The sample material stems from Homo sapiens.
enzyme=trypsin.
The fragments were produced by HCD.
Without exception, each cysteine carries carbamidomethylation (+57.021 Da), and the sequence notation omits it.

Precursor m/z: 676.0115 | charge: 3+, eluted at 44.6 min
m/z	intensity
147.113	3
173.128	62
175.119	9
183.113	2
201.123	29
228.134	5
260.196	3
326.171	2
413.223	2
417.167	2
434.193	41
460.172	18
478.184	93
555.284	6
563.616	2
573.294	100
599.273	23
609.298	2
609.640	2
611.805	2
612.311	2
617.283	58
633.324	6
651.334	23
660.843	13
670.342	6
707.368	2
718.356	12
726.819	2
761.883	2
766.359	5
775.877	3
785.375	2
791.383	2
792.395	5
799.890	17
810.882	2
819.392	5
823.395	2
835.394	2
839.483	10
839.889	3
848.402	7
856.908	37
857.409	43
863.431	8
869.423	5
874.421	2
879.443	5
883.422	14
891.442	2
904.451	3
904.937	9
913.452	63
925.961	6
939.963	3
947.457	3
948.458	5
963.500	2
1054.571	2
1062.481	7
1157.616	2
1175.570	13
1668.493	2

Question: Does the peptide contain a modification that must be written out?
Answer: Modifications to report: none.

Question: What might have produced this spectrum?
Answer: TVINYDVARDIDTHTHR [99%]

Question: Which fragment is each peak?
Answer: 173.128: a2, 175.119: y1, 183.113: b2-H2O, 201.123: b2, 228.134: int. IN, 326.171: y5²⁺, 413.223: y3, 633.324: y5-H2O, 651.334: y5, 660.843: y11²⁺, 718.356: y12²⁺, 766.359: y6, 799.890: y13²⁺, 848.402: y14-NH3²⁺, 856.908: y14²⁺, 857.409: y14²⁺ iso1, 879.443: y7, 904.451: y15-H2O²⁺, 904.937: y15-NH3²⁺, 913.452: y15²⁺

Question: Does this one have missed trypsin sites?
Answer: 1, on the C-terminal side of R9.

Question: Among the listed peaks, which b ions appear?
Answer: b2.

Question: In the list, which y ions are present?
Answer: y1, y3, y5, y6, y7, y11, y12, y13, y14 and y15.